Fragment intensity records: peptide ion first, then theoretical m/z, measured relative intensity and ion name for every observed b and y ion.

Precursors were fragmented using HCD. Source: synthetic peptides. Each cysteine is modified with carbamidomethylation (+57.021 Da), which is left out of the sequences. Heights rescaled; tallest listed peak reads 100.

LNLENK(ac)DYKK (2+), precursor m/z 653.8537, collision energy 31
147.113	18	y1
228.134	100	b2
275.208	10	y2
341.218	15	b3
419.227	3	y6++
438.271	19	y3
470.261	3	b4
483.748	5	y7++
540.290	37	y8++
553.298	13	y4
584.304	2	b5
597.312	40	y9++
723.404	15	y5
754.409	2	b6
837.446	57	y6
869.436	3	b7
966.489	66	y7
1079.573	64	y8
1193.616	16	y9

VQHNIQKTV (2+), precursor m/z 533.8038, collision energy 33
110.071	55	H immonium
118.086	10	y1
219.134	97	y2
228.134	62	b2
347.229	45	y3
365.193	96	b3
420.240	76	y7++
475.264	74	b8++
479.236	79	b4
484.270	34	y8++
588.372	13	y5
592.320	80	b5
702.414	27	y6
720.379	65	b6
839.473	100	y7
848.474	20	b7

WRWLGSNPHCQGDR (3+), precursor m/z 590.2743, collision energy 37
175.119	50	y1
343.188	11	b2
347.167	12	y3
386.661	33	y6++
435.188	24	y7++
475.226	16	y4
529.267	6	b3
567.783	4	b9++
635.257	100	y5
642.351	6	b4
699.373	9	b5
772.315	30	y6
786.405	15	b6
869.368	21	y7
900.448	72	b7
1127.465	4	y10

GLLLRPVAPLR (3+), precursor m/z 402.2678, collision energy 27
171.113	6	b2
175.119	4	y1
193.132	1	y3++
326.711	1	y6++
385.256	4	y3
404.761	5	y7++
456.293	2	y4
461.303	34	y8++
517.845	100	y9++
650.435	2	b6
652.414	8	y6

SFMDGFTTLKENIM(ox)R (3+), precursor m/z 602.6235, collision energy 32
175.119	12	y1
235.108	52	b2
322.154	2	y2
366.148	2	b3
403.713	2	y6++
460.255	2	y7++
510.779	6	y8++
549.281	8	y4
561.303	16	y9++
634.837	6	y10++
663.348	47	y11++
678.324	19	y5
720.861	70	y12++
786.381	100	y13++
806.419	21	y6
859.916	4	y14++
919.503	11	y7
1020.551	13	y8
1121.598	8	y9

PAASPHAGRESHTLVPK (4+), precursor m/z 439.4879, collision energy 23
147.113	11	y1
169.097	22	b2
244.166	67	y2
281.143	22	b6++
424.219	22	b5
433.878	67	b13+++
471.573	56	b14+++
476.928	33	y13+++
504.595	67	b15+++
529.618	78	y15+++
553.297	100	y16+++
562.315	11	y10++
597.833	44	y11++

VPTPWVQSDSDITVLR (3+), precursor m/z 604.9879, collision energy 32
175.119	25	y1
197.128	4	b2
244.663	2	y4++
288.203	11	y2
301.205	2	y5++
387.271	22	y3
395.229	2	b4
488.319	100	y4
581.308	4	b5
601.403	33	y5
680.377	3	b6
716.430	22	y6
803.462	23	y7
808.435	2	b7
918.489	8	y8
1005.521	15	y9
1097.526	1	b10
1133.580	2	y10
1212.553	5	b11

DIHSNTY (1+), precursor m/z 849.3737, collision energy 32
283.129	10	y2
366.177	100	b3
453.209	41	b4
567.252	13	b5
621.263	35	y5
668.300	18	b6